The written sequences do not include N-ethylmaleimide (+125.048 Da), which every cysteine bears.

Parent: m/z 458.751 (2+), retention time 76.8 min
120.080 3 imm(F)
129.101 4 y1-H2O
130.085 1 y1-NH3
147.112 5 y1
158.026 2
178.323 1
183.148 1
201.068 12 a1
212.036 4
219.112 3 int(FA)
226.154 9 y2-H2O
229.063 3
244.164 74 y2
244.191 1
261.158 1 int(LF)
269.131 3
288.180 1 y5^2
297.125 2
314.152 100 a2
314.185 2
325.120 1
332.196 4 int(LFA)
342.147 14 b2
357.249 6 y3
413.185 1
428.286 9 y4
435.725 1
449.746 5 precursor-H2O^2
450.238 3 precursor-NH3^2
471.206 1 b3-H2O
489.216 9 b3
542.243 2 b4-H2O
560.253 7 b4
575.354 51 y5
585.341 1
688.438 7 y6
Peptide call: CLFAIPK - 99%
Elemental formula: C44H69N9O10S
Intensity explained: 93%
Bonds covered: 6 of 6
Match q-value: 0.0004
Observed mass: 915.487 Da
Order taken from the database: none

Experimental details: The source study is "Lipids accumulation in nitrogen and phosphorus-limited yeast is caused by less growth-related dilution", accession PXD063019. The study's record names Yarrowia lipolytica and Rhodotorula toruloides. Proteolytic enzyme: trypsin. MS2 fragmentation method: HCD.